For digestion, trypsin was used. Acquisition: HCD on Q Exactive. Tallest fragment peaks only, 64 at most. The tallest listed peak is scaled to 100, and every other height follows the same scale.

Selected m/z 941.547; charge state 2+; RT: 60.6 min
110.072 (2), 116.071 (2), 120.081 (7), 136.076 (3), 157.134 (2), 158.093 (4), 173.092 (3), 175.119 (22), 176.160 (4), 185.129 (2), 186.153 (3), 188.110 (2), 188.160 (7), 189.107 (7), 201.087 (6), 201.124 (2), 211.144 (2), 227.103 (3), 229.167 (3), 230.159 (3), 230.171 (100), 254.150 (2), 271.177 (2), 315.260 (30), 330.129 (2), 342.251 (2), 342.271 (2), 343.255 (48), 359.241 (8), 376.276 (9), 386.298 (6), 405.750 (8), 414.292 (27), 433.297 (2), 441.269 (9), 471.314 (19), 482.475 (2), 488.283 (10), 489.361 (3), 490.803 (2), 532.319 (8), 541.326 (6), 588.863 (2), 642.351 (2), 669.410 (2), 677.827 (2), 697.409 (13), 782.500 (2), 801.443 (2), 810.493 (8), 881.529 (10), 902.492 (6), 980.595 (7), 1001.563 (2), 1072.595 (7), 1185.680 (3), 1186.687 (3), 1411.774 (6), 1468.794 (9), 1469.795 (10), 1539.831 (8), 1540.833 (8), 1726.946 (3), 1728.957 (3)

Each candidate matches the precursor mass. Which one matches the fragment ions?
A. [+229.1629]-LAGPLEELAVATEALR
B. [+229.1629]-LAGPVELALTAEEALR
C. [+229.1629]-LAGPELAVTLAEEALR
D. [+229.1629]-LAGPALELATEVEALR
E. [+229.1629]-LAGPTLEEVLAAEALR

Answer: C, [+229.1629]-LAGPELAVTLAEEALR. Matched b and y ion counts: 11 for A, 11 for B, 18 for C, 11 for D and 11 for E.

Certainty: 0.99
Peaks accounted for: 157.134 = internal LA-CO, 158.093 = y1-NH3, 173.092 = internal AE-CO, 175.119 = y1, 185.129 = internal LA, 201.087 = internal AE, 201.124 = internal VT, 227.103 = internal PE, 230.171 = intact tag, 271.177 = y2-NH3, 315.260 = a1, 330.129 = internal AEE, 343.255 = b1, 359.241 = y3, 386.298 = a2, 414.292 = b2, 471.314 = b3, 488.283 = y4, 669.410 = a5, 697.409 = b5, 782.500 = a6, 801.443 = y7, 810.493 = b6, 881.529 = b7, 902.492 = y8, 980.595 = b8, 1001.563 = y9, 1072.595 = y10, 1185.680 = y11, 1186.687 = y11 isotope, 1411.774 = y13, 1468.794 = y14, 1469.795 = y14 isotope, 1539.831 = y15, 1540.833 = y15 isotope